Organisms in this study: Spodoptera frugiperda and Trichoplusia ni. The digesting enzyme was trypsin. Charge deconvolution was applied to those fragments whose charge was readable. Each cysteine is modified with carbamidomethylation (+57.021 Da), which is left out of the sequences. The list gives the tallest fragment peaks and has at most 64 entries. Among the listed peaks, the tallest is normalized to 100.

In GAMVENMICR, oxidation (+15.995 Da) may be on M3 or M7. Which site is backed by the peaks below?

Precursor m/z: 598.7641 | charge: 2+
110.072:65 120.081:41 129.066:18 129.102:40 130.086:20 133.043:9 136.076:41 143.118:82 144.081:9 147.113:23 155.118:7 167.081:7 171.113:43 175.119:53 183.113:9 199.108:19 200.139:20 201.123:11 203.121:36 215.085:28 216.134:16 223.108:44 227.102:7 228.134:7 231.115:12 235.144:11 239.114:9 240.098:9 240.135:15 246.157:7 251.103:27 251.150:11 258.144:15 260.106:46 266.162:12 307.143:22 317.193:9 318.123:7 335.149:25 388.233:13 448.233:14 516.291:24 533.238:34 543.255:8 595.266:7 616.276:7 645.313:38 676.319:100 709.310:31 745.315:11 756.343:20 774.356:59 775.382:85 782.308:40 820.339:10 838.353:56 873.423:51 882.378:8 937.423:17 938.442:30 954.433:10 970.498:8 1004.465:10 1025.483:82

Site assignment: M7 (GAMVENM(ox)ICR). The ions b3 at 260.106, y5 at 709.310 and y6 at 838.353 fit M7 and not M3.

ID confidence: confident
Fragment ions: 175.119 y1 | 335.149 y2 | 448.233 y3 | 595.266 y4 | 709.310 y5 | 838.353 y6 | 937.423 y7 | 129.066 b2 | 260.106 b3 | 318.123 y2-NH3 | 645.313 y5-CH4SO | 774.356 y6-CH4SO | 820.339 y6-H2O | 873.423 y7-CH4SO | 1004.465 y8-CH4SO | 133.043 imm(C(cam))